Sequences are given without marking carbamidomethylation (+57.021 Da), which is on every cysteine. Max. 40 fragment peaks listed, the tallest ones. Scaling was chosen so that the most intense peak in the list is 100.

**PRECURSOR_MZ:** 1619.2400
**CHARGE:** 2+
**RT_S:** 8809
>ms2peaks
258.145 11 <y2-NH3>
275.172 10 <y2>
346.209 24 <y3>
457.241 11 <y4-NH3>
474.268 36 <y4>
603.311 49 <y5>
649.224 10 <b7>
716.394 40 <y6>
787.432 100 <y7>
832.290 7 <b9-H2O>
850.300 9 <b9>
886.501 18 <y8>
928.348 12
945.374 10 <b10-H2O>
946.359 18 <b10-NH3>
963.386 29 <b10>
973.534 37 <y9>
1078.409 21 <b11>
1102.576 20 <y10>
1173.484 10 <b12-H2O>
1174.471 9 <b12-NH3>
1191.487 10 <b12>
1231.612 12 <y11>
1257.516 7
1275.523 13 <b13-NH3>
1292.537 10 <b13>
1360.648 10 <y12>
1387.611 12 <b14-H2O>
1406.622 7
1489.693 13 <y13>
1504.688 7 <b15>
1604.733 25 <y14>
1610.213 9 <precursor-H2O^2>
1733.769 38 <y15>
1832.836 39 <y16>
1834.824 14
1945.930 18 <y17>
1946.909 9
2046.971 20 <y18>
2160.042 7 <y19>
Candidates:
1. GSNSGMDSNIDLTIVEDEEEESVALEQAQK	99%
Modified residues: none | Calculated mass: 3236.4514 Da | Error: +4.3 ppm | Share of listed intensity explained: 94% | Cleavages seen: 21 of 29 | Protein's organism: Homo sapiens | Precursor neutral mass: 3236.465 Da

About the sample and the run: Source organism: Homo sapiens. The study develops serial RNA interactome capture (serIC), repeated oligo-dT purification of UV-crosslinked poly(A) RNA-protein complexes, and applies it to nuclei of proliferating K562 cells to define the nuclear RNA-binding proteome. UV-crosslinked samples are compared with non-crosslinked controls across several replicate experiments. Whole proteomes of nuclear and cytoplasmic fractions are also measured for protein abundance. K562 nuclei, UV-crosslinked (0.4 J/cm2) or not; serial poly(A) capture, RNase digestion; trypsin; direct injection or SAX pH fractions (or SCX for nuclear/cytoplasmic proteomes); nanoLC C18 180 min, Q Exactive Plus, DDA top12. The digestion used trypsin. Which fragmentation method? HCD.